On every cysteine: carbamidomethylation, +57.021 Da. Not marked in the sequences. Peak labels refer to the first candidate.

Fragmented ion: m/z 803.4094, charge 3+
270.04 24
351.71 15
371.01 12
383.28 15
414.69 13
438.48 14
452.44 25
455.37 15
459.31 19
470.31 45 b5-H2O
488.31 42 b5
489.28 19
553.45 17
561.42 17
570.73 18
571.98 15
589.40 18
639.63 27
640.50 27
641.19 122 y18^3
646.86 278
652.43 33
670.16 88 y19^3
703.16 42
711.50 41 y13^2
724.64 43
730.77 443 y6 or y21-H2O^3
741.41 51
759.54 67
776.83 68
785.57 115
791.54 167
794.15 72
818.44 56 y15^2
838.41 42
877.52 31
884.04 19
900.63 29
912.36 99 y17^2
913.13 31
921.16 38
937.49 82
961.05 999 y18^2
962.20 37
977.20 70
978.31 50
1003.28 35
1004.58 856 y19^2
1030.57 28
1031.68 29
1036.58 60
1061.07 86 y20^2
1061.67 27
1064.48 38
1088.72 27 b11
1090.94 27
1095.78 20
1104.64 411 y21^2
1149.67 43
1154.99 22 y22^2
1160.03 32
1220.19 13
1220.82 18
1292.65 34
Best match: VTSISPGMVDTAITAAYNPTDRK, probability 0.99
Modifications: none; Calculated mass: 2407.2053 Da; Precursor error: +0.4 ppm; Intensity explained: 62%; Bonds covered: 9 of 22; Neutral mass: 2407.206 Da; Stretches of unproven order: G7-M8, V9-D10, A12-K23

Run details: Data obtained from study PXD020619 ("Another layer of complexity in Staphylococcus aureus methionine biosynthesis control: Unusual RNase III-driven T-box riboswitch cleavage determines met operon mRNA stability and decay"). Sample species: Staphylococcus aureus subsp. aureus str. Newman. Recorded for this sample: strain: Newman; material: cells; medium: chemically defined medium without methionine; treatment: methionine addition after methionine deprivation; dose: 10 mM methionine. Proteins were proteolysed with trypsin. Fragments were measured at unit resolution, so match them within 0.5 m/z.